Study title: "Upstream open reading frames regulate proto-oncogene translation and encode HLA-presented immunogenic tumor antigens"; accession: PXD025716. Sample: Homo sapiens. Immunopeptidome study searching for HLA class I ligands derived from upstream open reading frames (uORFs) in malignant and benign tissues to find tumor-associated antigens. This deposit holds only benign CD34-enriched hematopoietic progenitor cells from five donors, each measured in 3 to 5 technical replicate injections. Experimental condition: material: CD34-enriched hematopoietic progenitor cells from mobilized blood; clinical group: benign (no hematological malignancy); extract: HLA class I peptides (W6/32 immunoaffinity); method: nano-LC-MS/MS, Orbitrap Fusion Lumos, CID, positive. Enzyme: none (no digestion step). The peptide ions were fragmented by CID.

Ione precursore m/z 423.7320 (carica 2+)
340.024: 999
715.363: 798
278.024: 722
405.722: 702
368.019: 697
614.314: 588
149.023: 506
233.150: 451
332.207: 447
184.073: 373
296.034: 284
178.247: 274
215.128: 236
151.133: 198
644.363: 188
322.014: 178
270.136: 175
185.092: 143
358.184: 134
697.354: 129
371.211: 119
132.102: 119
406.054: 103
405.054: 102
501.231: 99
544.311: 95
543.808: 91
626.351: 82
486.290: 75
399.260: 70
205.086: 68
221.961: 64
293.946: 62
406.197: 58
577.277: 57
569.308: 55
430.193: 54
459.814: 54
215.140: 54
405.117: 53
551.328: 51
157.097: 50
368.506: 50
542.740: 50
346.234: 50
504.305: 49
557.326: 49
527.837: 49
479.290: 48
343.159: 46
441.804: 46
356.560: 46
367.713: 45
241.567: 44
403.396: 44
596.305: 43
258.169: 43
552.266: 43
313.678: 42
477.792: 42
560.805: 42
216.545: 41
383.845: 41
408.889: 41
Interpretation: SPSASALTL
Posterior probability: 0.99
Alternative assignments: nothing close
Elemental formula: C36H63N9O14; Mass error: -0.0 ppm; Intensity explained: 28%; Bond coverage: 6 of 8; From protein: Helicase SRCAP (SRCAP, Q6ZRS2); Position in protein: 1499-1507; Taxon: Homo sapiens; Order not shown by the fragments: S1-P2, S3-A4
Peak annotations:
715.36,b8
614.31,b7
233.15,y2
644.36,y7-18
185.09,b2
697.35,b8-18
132.10,y1
501.23,b6
486.29,y5-18
399.26,y4-18
430.19,b5
215.14,y2-18
157.10,a2
346.23,y3
504.31,y5
557.33,y6-18
343.16,b4
596.31,b7-18